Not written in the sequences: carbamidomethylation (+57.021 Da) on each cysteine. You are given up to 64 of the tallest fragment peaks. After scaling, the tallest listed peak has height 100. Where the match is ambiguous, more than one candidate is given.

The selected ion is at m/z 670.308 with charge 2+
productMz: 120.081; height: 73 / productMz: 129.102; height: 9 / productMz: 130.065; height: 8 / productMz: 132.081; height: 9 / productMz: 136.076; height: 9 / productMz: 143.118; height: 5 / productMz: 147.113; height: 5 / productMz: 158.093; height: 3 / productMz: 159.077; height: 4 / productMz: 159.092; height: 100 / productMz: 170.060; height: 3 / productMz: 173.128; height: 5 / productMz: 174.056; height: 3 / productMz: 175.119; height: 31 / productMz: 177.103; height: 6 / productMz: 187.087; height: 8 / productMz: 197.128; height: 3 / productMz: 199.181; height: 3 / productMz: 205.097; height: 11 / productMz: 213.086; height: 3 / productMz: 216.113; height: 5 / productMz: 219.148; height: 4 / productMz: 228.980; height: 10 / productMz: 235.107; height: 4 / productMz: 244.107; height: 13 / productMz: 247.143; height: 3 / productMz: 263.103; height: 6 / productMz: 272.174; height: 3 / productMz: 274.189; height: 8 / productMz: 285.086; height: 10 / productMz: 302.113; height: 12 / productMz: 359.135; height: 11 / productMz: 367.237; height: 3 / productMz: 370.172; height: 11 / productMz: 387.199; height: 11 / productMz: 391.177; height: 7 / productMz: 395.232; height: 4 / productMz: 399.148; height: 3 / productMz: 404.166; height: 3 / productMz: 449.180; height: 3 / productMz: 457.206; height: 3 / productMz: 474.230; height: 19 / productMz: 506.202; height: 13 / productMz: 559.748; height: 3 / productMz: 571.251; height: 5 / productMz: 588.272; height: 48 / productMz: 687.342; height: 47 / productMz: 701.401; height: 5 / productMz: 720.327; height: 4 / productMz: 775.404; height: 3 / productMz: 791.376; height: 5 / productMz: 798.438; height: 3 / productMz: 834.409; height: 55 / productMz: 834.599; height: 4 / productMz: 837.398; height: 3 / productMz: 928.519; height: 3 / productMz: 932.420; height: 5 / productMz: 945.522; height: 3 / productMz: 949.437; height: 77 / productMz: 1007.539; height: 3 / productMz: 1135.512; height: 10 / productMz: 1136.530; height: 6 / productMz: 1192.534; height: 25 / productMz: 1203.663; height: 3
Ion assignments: 120.08 is Imm-F, 158.09 is y1-NH3, 159.09 is Imm-W, 175.12 is y1, 177.10 is a2, 187.09 is b2-H2O, 205.10 is b2, 213.09 is int PD, 216.11 is int GW-CO, 219.15 is int FV-CO, 235.11 is int DF-CO, 244.11 is int GW, 247.14 is int FV, 263.10 is int DF, 302.11 is int WD, 359.14 is int GWD, 370.17 is y3-NH3, 387.20 is y3, 391.18 is b3, 449.18 is int WDF, 457.21 is y4-NH3, 474.23 is y4, 506.20 is b4, 559.75 is y9-NH3^2+, 571.25 is y5-NH3, 588.27 is y5, 687.34 is y6, 834.41 is y7, 949.44 is y8, 1135.51 is y9, 1192.53 is y10
Rank 1: FGWDFVNSPDR
Probability: 99%
Monoisotopic mass: 1338.5993 Da | Bonds covered: 9 of 10 | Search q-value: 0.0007 | Precursor neutral mass: 1338.601 Da

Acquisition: The sample: organism: Metallosphaera javensis and Candidatus Micrarchaeota ARM-1; material: whole cells; treatment: co-culture with symbiont ARM-1. Enzyme: trypsin. Fragmentation was carried out by HCD, with Orbitrap Exploris 480 as the instrument.